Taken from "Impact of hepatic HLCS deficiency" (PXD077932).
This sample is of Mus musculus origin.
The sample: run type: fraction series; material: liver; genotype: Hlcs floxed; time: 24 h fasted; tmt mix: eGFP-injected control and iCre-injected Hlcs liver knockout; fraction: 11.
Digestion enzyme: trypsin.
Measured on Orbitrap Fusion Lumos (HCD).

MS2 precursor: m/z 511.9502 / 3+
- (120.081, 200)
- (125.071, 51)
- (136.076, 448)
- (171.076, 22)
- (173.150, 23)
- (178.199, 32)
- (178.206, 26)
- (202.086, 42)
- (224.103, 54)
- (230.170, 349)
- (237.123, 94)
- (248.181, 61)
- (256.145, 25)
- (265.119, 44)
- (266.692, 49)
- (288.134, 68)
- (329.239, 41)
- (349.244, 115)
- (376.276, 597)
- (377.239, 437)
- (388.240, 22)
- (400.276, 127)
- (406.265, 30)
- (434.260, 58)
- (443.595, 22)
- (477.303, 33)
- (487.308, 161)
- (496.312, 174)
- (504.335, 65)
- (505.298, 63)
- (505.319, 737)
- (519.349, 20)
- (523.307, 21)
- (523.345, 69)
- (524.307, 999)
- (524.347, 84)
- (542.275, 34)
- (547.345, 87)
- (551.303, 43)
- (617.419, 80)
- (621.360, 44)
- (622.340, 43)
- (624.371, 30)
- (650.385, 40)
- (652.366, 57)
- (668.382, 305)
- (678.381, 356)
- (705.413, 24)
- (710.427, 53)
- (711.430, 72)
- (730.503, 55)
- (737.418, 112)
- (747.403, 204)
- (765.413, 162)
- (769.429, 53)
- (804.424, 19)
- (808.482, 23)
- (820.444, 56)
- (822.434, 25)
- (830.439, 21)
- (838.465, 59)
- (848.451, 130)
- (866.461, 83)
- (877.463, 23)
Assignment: [+229.1629]-FFPGSTYEK[+229.1629]
Estimated probability: 0.99
Lower-ranked matches: nothing close
Mods: a TMT 6/10/11-plex tag on the N-terminus and a TMT 6/10/11-plex tag on K9
Elemental formula: C68[13C]8H110N12[15N]2O19
Calculated monoisotopic mass: 1532.8281 Da
Error: +0.5 ppm
Matched intensity: 76%
Backbone bonds with an ion: 8 of 8
Protein match: UDP-glucuronosyltransferase (Ugt2b34, Q8K154)
Protein positions: 177-185
Protein's organism: Mus musculus
Measured neutral mass: 1532.829 Da
Fragment ions: 120.081 = immonium F, 136.076 = immonium Y, 230.170 = cleaved tag, 237.123 = internal-TY-CO, 265.119 = internal-TY, 349.244 = a1, 376.276 = y1, 377.239 = b1, 487.308 = y2-H2O, 496.312 = a2, 505.319 = y2, 524.307 = b2, 621.360 = b3, 650.385 = a4, 668.382 = y3, 678.381 = b4, 737.418 = a5, 747.403 = b5-H2O, 765.413 = b5, 769.429 = y4, 838.465 = a6, 848.451 = b6-H2O, 866.461 = b6